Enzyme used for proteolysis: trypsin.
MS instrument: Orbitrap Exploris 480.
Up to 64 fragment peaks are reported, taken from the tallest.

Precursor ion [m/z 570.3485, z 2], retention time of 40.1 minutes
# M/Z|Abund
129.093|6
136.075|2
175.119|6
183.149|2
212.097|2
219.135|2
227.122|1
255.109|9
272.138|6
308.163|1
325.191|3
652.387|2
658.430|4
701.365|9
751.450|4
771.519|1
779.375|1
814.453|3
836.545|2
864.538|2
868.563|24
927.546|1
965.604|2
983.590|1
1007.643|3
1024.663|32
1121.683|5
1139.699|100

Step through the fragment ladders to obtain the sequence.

Neutral mass 1138.682 Da (precursor m/z 570.3485, 2+).

In the y series, reading runs from the C-terminus and begins at water plus a proton (19.018):
y1 175.119: +156.101 = R
y? 658.430: +483.311 = a gap (residues unknown)
y? 771.519: +113.089 = L/I
y? 868.563: +97.044 = P
y? 1024.663: +156.100 = R
Remaining mass between the last y ion and MH+: 115.03 = D

b series from the N-terminal end, starting value H+ (1.007):
b2 272.138: +271.131 = perhaps D + R (order unknown)
b? 652.387: +380.249 = a gap (residues unknown)
b? 751.450: +99.063 = V
b? 864.538: +113.088 = L/I
b? 965.604: +101.066 = T
Remaining mass between the last b ion and MH+ - H2O: 156.08 = R

From b 652.387, y 658.430 and the neutral mass: 170.12 = perhaps A + V, or G + L/I (order unknown)

Combined: DRPL[170.12]VLTR. These steps give only the mass of each gap. Mass does not tell L from I, so L stands for either.

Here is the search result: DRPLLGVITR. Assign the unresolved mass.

- LG: calculated 170.106, observed 170.12
Total: 1138.682 Da calculated, 1138.682 Da from the precursor.

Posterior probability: 99%
Interpreted peaks:
175.119,y1
255.109,b2-NH3
272.138,b2
652.387,b6
658.430,y6
751.450,b7
771.519,y7
836.545,a8
864.538,b8
868.563,y8
965.604,b9
1007.643,y9-NH3
1024.663,y9
1139.699,precursor